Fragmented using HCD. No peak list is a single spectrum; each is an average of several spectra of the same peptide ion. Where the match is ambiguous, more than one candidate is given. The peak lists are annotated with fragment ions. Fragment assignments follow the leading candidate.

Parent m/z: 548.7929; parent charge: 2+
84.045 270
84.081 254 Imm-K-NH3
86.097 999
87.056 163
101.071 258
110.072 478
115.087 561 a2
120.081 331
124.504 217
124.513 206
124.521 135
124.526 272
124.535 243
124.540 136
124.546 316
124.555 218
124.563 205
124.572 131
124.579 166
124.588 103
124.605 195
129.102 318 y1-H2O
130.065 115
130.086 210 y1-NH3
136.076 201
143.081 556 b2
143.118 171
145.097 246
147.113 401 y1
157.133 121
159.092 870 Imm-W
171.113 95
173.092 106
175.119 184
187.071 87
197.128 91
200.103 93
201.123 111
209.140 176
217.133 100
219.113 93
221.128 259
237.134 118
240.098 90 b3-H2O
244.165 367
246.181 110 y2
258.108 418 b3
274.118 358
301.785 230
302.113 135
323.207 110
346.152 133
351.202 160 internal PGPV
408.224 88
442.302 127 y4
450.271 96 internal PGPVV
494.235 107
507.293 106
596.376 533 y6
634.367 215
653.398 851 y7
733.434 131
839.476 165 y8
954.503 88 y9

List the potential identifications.
1) AADWGPGPVVK (confident)

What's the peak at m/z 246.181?
The ion y2 accounts for m/z 246.181: the last 2 residues (VK), charge 1+.

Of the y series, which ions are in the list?
y1, y2, y4, y6, y7, y8 and y9.